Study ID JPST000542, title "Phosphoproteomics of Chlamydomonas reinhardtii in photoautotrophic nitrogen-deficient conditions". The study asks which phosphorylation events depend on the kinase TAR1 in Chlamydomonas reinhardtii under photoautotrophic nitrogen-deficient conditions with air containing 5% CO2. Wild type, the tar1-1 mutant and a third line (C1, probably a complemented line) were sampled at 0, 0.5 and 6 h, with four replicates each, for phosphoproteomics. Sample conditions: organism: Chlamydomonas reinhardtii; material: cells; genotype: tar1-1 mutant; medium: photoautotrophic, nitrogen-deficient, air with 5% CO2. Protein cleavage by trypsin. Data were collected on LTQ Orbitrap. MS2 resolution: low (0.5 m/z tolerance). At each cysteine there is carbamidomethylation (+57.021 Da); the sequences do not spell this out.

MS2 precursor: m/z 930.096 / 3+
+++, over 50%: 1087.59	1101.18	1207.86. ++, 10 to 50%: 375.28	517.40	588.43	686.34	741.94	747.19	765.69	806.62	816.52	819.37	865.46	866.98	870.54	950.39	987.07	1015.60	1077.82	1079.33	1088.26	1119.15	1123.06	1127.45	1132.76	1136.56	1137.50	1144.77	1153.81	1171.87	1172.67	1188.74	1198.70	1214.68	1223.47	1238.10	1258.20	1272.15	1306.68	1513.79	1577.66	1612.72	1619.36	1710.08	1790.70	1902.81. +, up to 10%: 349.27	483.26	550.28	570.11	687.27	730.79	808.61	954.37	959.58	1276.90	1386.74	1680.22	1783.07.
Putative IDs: {"S(+79.97)LTTS(+79.97)GSAALQEPGAVLSAAEVAAAEAR": "20%", "S(+79.97)LTTSGS(+79.97)AALQEPGAVLSAAEVAAAEAR": "15%", "SLTTS(+79.97)GS(+79.97)AALQEPGAVLSAAEVAAAEAR": "10%", "SLT(+79.97)TS(+79.97)GSAALQEPGAVLSAAEVAAAEAR": "10%"}
Too few site-determining ions to place the modification firmly.
Observed mass: 2787.266 Da
Assignments for the first candidate: 375.28 -> y3; 517.40 -> y5; 588.43 -> y6; 816.52 -> y8; 741.94 -> y16 2+; 806.62 -> y17 2+; 1153.81 -> y24 2+; 483.26 -> b4; 865.46 -> b8; 1306.68 -> b12; 730.79 -> b14 2+; 987.07 -> b20 2+; 1101.18 -> b22 2+; 1136.56 -> b23 2+; 1207.86 -> b25 2+; 1272.15 -> b26 2+; 1144.77 -> y24-H2O 2+; 1612.72 -> b16-H2O; 866.98 -> b18-H3PO4 2+; 1087.59 -> b23-H3PO4 2+; 1127.45 -> b23-H2O 2+; 1123.06 -> b24-H3PO4 2+; 1198.70 -> b25-H2O 2+; 1223.47 -> b26-H3PO4 2+; 870.54 -> y18 2+ or y9-NH3